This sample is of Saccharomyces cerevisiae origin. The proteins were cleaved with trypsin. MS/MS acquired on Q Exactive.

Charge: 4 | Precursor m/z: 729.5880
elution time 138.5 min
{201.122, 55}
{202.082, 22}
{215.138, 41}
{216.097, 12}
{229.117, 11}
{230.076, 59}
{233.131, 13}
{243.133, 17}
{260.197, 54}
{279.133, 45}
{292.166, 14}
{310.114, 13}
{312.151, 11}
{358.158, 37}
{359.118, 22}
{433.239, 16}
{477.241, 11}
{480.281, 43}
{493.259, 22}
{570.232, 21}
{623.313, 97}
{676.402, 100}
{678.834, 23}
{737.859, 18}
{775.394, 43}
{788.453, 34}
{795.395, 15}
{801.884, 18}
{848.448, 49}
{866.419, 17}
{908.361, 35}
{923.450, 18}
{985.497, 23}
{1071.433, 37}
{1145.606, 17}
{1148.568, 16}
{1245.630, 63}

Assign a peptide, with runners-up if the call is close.
NDEEYKEYLEDIEPYHGDPVGYLK
ID confidence: 99%

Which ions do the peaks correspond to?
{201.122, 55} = DI-CO internal
{202.082, 22} = a2
{215.138, 41} = LE-CO internal
{216.097, 12} = ?
{229.117, 11} = DI internal
{230.076, 59} = b2
{233.131, 13} = ?
{243.133, 17} = LE internal
{260.197, 54} = y2
{279.133, 45} = ?
{292.166, 14} = YK internal
{310.114, 13} = HGD internal
{312.151, 11} = ?
{358.158, 37} = LED internal
{359.118, 22} = b3
{433.239, 16} = ?
{477.241, 11} = ?
{480.281, 43} = y4
{493.259, 22} = y9^2
{570.232, 21} = PYHGD internal
{623.313, 97} = y11^2
{676.402, 100} = y6
{678.834, 23} = y12-H2O^2
{737.859, 18} = ?
{775.394, 43} = ?
{788.453, 34} = ?
{795.395, 15} = ?
{801.884, 18} = y14^2
{848.448, 49} = y8
{866.419, 17} = y15^2
{908.361, 35} = b7
{923.450, 18} = ?
{985.497, 23} = y9
{1071.433, 37} = b8
{1145.606, 17} = ?
{1148.568, 16} = y10
{1245.630, 63} = y11

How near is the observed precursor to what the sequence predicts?
Against the calculated m/z of 729.5869, the error is +1.5 ppm.

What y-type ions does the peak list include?
y2, y4, y6, y8, y9, y10, y11, y14 and y15.

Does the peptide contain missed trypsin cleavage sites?
Yes; the enzyme missed 1, after K6.

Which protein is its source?
Y' element ATP-dependent helicase YJL225C (YJL225C, P40889), residues 1486 to 1509; it is shared, with other genes numbering 14.